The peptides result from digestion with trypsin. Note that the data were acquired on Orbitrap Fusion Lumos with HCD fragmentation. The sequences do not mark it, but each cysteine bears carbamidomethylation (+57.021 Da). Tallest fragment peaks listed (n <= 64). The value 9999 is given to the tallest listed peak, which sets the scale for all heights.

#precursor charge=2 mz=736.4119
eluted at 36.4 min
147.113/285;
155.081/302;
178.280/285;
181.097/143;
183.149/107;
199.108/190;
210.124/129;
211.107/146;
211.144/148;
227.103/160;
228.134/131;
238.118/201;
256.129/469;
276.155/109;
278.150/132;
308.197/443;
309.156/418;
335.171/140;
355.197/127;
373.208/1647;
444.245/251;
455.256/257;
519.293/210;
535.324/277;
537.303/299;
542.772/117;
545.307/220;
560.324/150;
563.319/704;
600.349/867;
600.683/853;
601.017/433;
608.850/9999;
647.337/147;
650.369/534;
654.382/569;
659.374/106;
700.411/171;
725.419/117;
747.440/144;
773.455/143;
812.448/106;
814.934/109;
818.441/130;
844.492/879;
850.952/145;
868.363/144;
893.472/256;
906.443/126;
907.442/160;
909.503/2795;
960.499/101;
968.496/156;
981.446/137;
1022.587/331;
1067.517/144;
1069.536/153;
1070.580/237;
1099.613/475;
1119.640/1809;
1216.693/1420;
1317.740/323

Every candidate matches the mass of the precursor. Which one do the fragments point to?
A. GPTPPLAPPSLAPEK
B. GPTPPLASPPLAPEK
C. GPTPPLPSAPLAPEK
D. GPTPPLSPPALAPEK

C: GPTPPLPSAPLAPEK. Matched b and y ions by option: 17 for A, 19 for B, 21 for C and 18 for D.

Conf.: 99%
Peak labels: 147.113: y1, 155.081: b2, 181.097: int. PT-H2O, 183.149: int. PL-CO, 199.108: int. PT, 211.144: int. PL, 227.103: int. PE, 228.134: a3, 238.118: b3-H2O, 256.129: b3, 276.155: y2, 308.197: int. PPL, 335.171: b4-H2O, 355.197: y3-H2O, 373.208: y3, 444.245: y4, 455.256: y9²⁺, 535.324: a6, 537.303: int. PSAPLA, 545.307: b6-H2O, 560.324: y11²⁺, 563.319: b6, 608.850: y12²⁺, 650.369: y13-H2O²⁺, 654.382: y6, 659.374: y13²⁺, 725.419: y7, 812.448: y8, 818.441: b9, 909.503: y9, 1022.587: y10, 1099.613: b12, 1119.640: y11, 1216.693: y12, 1317.740: y13